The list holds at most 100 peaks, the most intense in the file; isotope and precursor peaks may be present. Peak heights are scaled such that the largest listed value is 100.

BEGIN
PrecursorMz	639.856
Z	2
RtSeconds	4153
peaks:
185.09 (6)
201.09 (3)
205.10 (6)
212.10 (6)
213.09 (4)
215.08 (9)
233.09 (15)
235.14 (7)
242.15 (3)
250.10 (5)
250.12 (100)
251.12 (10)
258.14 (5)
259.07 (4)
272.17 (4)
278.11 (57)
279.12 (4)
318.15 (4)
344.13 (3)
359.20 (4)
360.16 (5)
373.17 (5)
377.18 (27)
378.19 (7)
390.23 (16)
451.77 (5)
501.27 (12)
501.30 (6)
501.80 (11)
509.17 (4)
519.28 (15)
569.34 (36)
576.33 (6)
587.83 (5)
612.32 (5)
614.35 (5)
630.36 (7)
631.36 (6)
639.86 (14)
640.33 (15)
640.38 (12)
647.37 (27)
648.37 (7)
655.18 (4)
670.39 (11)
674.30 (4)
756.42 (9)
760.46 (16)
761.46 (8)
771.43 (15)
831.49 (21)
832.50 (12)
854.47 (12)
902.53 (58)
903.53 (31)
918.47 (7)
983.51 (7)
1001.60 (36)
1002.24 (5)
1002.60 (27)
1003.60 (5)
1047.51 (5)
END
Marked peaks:
* 390.23 = y4
* 519.28 = y5
* 647.37 = y6
* 760.46 = y7
* 831.49 = y8
* 902.53 = y9
* 451.77 = y9^2+
* 1001.60 = y10
* 501.30 = y10^2+
* 278.11 = b2
* 377.18 = b3
* 501.27 = y5-H2O
* 360.16 = b3-NH3
* 250.12 = a2
* 639.86 = p^2+
* 242.15 = internal VAA
* 258.14 = internal KE
* 373.17 = internal ESGV
* 251.12 = a2 iso1
* 279.12 = b2 iso1
* 378.19 = b3 iso1
* 648.37 = y6 iso1
* 761.46 = y7 iso1
* 832.50 = y8 iso1
* 903.53 = y9 iso1
* 1002.60 = y10 iso1
* 1003.60 = y10 iso2
Proposed peptide: NYVAAIKESGVK
Probability correct: 99%
Modified residues: none
Formula: C57H95N15O18
Theoretical neutral mass: 1277.6980 Da
Intensity explained: 66%
Bonds covered: 7 of 11
Observed mass: 1277.697 Da
Residues the ladder does not order: N1-Y2, S9-K12
Probable second peptide in the scan: MTEM(+15.99)TTPLSPR [z=2] - y2 272.17, y3 359.20, b4 509.17, y5 569.34, y6 670.39, y7 771.43, y8 918.47, y9 1047.51

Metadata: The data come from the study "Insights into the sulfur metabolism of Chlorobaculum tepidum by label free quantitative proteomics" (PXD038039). Species sampled: Chlorobaculum tepidum TLS. The sample: material: whole cell lysate; time: 40 hours post incubation. Cleaved with trypsin. Fragmentation was carried out by HCD.